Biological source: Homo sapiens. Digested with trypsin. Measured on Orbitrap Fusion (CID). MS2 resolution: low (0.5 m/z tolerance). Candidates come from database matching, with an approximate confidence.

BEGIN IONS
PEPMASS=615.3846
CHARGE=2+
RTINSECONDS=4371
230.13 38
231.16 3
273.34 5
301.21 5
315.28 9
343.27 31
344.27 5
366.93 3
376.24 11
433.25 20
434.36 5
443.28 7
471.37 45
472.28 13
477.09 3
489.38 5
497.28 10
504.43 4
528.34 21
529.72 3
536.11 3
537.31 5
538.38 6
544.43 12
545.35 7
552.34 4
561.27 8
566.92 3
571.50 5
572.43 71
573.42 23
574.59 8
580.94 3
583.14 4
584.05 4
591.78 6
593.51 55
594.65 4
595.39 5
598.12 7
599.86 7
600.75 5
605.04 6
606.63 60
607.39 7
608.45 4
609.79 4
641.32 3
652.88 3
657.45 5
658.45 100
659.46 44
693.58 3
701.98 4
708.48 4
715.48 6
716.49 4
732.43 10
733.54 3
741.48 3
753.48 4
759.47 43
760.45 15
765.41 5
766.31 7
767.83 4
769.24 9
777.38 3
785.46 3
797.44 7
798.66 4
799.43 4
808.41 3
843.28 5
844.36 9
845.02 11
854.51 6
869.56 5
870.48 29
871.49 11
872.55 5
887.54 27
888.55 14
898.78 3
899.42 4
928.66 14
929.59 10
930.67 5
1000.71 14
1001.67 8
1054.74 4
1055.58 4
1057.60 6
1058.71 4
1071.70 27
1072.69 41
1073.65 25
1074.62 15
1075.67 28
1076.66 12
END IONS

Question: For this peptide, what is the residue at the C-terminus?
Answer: Lysine, written K.

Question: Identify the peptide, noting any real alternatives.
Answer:
  [+229.1629]-LQTPQGK[+229.1629] (prob. 99%)

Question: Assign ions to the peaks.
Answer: 315.28 a1, 343.27 b1, 376.24 y1, 433.25 y2, 434.36 y2 isotope, 443.28 a2, 471.37 b2, 472.28 b2 isotope, 544.43 a3, 561.27 y3, 572.43 b3, 573.42 b3 isotope, 606.63 prec-H2O++, 658.45 y4, 659.46 y4 isotope, 741.48 y5-H2O, 759.47 y5, 760.45 y5 isotope, 797.44 b5, 854.51 b6, 869.56 y6-H2O, 870.48 y6-NH3, 871.49 y6-NH3 isotope, 887.54 y6, 888.55 y6 isotope